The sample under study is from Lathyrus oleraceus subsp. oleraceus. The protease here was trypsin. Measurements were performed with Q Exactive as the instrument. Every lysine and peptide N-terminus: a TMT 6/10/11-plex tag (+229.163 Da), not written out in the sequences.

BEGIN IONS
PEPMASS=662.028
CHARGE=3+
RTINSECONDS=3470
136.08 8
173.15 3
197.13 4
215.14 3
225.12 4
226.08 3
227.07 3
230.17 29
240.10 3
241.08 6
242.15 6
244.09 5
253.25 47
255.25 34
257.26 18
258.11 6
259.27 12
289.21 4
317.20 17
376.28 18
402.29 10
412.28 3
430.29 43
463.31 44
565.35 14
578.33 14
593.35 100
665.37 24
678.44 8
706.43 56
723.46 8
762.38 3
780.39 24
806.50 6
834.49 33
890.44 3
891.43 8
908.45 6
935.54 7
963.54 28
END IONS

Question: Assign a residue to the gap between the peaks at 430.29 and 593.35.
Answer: Delta = 163.06; match: tyrosine (Y) (residue mass 163.06).

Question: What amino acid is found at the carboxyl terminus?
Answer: Lysine (K)

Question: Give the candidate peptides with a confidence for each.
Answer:
  SIYLQELQDSDSK - 99%

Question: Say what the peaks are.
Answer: 136.08: imm(Y), 230.17: whole tag, 240.10: internal-QE-H2O, 242.15: internal-LQ, 244.09: internal-QD, 258.11: internal-QE, 289.21: a1, 317.20: b1, 376.28: y1, 402.29: a2, 412.28: b2-H2O, 430.29: b2, 463.31: y2, 565.35: a3, 578.33: y3, 593.35: b3, 665.37: y4, 678.44: a4, 706.43: b4, 762.38: y5-H2O, 780.39: y5, 806.50: a5, 834.49: b5, 890.44: y6-H2O, 891.43: y6-NH3, 908.45: y6, 935.54: a6, 963.54: b6